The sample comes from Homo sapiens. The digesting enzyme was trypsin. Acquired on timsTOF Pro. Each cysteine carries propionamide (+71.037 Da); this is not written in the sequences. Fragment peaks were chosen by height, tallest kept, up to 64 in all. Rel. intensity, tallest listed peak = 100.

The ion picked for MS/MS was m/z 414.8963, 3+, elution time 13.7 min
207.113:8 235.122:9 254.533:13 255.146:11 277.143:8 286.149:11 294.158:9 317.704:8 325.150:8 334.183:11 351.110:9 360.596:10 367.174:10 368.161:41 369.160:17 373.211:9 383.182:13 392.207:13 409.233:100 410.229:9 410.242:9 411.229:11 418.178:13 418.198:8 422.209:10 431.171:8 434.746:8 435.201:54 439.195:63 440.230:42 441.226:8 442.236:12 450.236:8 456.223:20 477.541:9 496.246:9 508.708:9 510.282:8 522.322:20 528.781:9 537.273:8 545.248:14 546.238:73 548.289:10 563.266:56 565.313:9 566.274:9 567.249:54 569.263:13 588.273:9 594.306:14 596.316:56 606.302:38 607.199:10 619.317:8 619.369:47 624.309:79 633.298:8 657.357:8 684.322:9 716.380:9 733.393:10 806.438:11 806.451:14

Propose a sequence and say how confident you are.
ERPGPSPLPHR, very high, 99%

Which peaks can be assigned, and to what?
{"y(3)": 409.233, "b(6)": 624.309, "a(6)": 596.316, "y(5)": 619.369, "b(4)": 440.230, "b(6)-H2O": 606.302, "y(4)": 522.322, "y(3)-NH3": 392.207, "b(2)": 286.149, "b(4)-H2O": 422.209, "b(5)": 537.273}

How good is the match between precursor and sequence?
The error is +3.3 ppm, given a calculated m/z of 414.8949.

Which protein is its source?
U1 small nuclear ribonucleoprotein 70 kDa (SNRNP70, P08621), residues 221 to 231.

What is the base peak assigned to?
Ion: y(3). m/z: 409.233. Corresponds to the last 3 residues (PHR), charge 1+.

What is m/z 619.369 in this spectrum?
The identity of the m/z 619.369 peak is y(5): the last 5 residues (PLPHR), charge 1+.